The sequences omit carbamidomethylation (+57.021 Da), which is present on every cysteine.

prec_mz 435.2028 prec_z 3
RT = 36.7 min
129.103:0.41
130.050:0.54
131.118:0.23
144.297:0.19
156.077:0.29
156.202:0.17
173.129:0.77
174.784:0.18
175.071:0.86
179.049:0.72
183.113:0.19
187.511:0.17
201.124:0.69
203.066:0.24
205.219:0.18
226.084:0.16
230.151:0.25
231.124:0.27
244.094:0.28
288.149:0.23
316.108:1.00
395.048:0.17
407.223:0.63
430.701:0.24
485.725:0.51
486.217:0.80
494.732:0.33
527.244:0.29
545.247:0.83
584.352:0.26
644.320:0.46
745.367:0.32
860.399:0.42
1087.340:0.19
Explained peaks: 173.129 is SI-28 internal, 175.071 is a2, 179.049 is y1, 183.113 is SI-18 internal, 201.124 is SI internal, 203.066 is b2, 230.151 is TK internal, 244.094 is QD internal, 316.108 is y2, 430.701 is y7(2+), 485.725 is y8-18(2+), 486.217 is y8-17(2+), 494.732 is y8(2+), 527.244 is y4-18, 545.247 is y4, 644.320 is y5, 745.367 is y6, 860.399 is b8
First choice: DSIQDTVTKHC [99%]
Precursor mass error: -0.6 ppm
Share of listed intensity explained: 68%
Bonds covered: 9 of 10

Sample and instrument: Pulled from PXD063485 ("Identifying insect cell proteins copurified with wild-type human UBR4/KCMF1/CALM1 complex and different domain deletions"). Sample organism: Trichoplusia ni. Conditions of this sample: strain: High Five cells; material: purified recombinant human UBR4/KCMF1/CALM1 complex with copurified insect proteins; extract: HisTrap affinity and size-exclusion purification. Enzyme: Asp-N. Fragmentation: HCD; instrument: Orbitrap Exploris 480.